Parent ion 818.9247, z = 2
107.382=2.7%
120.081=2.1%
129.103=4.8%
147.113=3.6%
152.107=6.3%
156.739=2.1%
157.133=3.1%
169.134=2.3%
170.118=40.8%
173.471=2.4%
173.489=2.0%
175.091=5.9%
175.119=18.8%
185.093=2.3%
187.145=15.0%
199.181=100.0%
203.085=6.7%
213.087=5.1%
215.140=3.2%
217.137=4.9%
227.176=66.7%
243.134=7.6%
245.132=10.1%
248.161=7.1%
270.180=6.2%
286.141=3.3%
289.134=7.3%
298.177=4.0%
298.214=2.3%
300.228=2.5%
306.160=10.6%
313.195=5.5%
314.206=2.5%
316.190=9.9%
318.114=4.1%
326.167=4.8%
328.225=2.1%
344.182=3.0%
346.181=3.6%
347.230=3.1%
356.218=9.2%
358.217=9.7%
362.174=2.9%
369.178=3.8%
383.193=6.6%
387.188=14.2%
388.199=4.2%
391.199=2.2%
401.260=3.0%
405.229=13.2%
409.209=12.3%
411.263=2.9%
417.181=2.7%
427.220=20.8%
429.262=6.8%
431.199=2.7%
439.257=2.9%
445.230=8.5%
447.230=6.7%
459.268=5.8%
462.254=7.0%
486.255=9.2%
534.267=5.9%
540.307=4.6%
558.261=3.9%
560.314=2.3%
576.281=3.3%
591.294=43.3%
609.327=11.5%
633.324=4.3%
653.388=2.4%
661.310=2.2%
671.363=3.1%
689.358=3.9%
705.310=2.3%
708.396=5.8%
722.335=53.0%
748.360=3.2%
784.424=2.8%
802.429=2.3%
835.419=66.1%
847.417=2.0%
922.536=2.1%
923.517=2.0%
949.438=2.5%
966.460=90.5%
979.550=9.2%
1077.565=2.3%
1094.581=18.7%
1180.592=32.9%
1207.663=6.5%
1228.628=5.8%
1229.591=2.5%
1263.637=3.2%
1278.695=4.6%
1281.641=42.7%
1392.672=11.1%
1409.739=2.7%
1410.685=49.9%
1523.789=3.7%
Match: IIETK(hib)MLMGEVMR
Confidence: 90%
Also possible: none found
PTMs: hydroxyisobutyrylation on K5; Chemical formula: C70H125N17O21S3; Calculated mass: 1635.8398 Da; Precursor error: -3.0 ppm; Matched intensity: 70%; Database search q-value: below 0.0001; From protein: V-type proton ATPase subunit D (Atp6v1d, P57746); Location: 51-63; Taxon: Mus musculus; Neutral mass: 1635.835 Da
Labelled peaks: 175.119 -> y1+, 199.181 -> a2+, 215.140 -> int. IE-CO, 217.137 -> int. ML-CO, 227.176 -> b2+, 243.134 -> int. IE, 245.132 -> int. ML, 286.141 -> int. GEV, 289.134 -> y2-NH3+, 298.177 -> int. TK(hib)-H2O, 306.160 -> y2+, 316.190 -> int. TK(hib), 318.114 -> int. MGE, 328.225 -> a3+, 344.182 -> int. IET, 346.181 -> int. K(hib)M, 356.218 -> b3+, 388.199 -> y3-NH3+, 405.229 -> y3+, 409.209 -> y7-H2O++, 417.181 -> int. MGEV, 427.220 -> int. ETK(hib)-H2O, 431.199 -> int. LMGE, 439.257 -> b4-H2O+, 445.230 -> int. ETK(hib), 447.230 -> int. TK(hib)M, 459.268 -> int. K(hib)ML, 534.267 -> y4+, 560.314 -> int. TK(hib)ML, 591.294 -> y5+, 653.388 -> b5-H2O+, 705.310 -> y6-NH3+, 722.335 -> y6+, 784.424 -> b6-H2O+, 835.419 -> y7+, 949.438 -> y8-NH3+, 966.460 -> y8+, 1180.592 -> y9+, 1263.637 -> y10-H2O+, 1281.641 -> y10+, 1392.672 -> y11-H2O+, 1410.685 -> y11+

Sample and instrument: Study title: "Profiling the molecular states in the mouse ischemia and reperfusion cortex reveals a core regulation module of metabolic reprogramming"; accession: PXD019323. Sampled organism(s): Mus musculus. The study examines how lactate accumulating during the ischemia stage of ischemic stroke affects brain injury through protein lysine lactylation. Label-free proteome and lactylproteome profiling compared mouse ischemic cortex from sham mice, mice after 6 h ischemia, and mice after 1.5 h ischemia plus 24 h reperfusion, with three replicates per group. Digestion was done with trypsin. Tandem mass spectra were obtained on Q Exactive Plus by means of HCD fragmentation.